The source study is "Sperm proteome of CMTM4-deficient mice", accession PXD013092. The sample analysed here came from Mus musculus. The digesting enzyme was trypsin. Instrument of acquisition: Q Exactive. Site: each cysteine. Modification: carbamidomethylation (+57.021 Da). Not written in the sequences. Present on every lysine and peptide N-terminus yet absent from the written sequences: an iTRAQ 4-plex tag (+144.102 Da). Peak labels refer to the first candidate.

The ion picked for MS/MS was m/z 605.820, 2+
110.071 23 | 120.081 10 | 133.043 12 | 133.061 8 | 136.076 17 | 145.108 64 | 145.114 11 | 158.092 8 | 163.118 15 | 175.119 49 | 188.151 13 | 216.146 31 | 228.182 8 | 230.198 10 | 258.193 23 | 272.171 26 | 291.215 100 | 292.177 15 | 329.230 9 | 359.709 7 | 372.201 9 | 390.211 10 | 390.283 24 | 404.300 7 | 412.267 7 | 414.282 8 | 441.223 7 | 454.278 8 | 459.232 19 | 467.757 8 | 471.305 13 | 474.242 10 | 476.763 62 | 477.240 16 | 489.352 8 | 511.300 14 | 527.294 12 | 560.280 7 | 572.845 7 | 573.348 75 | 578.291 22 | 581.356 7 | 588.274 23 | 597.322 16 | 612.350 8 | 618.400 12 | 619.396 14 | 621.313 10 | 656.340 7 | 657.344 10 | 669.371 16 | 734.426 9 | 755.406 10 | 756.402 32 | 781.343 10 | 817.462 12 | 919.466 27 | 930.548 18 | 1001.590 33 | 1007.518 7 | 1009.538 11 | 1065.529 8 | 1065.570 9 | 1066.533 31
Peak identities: imm. F at 120.081, imm. Y at 136.076, tag ion at 145.108, y1 at 291.215, b1 at 292.177, y2 at 454.278, y3 at 511.300, y4 at 612.350, y5 at 669.371, y6 at 756.402, y7 at 919.466
Candidate sequences:
#1 FYSGTGYK (confidence 99%)
Monoisotopic mass: 1209.6274 Da
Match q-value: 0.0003
Protein match: V-type proton ATPase subunit a (Tcirg1, Q91W06)
Organism: Mus musculus
Observed mass: 1209.625 Da